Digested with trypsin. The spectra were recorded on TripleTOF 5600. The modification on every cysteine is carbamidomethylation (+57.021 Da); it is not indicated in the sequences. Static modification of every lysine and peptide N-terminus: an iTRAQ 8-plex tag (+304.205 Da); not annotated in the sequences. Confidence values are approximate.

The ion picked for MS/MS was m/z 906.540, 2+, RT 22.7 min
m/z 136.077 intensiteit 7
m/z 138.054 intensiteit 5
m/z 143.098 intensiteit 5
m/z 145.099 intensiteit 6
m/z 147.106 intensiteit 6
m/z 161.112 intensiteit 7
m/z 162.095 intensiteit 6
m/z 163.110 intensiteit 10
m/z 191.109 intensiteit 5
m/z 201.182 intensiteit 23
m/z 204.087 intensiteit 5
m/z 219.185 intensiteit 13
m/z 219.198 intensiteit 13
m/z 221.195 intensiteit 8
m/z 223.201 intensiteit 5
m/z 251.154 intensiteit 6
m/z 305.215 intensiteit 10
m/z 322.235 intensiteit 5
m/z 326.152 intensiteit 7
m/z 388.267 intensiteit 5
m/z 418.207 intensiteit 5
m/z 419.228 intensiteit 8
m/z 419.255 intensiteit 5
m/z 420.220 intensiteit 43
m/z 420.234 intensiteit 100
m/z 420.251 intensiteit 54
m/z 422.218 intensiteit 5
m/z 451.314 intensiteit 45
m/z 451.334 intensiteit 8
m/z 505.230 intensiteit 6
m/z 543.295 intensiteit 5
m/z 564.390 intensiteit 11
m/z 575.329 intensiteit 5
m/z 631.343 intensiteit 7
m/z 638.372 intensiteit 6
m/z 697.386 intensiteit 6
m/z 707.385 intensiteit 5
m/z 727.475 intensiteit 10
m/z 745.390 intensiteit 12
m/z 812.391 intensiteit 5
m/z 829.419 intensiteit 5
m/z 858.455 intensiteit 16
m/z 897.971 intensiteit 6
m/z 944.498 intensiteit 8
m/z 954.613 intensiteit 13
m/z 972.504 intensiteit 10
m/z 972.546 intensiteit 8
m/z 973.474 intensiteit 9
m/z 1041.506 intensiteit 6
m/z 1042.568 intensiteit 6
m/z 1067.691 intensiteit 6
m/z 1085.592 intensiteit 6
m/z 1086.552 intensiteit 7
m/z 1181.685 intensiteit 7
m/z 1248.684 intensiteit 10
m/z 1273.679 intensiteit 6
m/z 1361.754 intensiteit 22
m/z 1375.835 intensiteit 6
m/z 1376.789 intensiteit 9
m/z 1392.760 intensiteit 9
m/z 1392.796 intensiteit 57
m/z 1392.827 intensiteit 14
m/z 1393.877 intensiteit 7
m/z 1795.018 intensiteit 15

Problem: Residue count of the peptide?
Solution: Residues: 10.

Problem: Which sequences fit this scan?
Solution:
#1 DPNNLNLYLK 99%

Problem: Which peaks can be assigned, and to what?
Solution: immonium Y (136.077) | whole tag (305.215) | b1 (420.234) | y1 (451.314) | b3 (631.343) | y3 (727.475) | b4 (745.390) | b5 (858.455) | y5 (954.613) | b6 (972.504) | y6 (1067.691) | b7 (1085.592) | b8 (1248.684) | b9 (1361.754) | y9 (1392.827)

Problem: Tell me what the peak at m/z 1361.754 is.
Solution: m/z 1361.754 is assigned as b9, that is, the first 9 residues (DPNNLNLYL), charge 1+.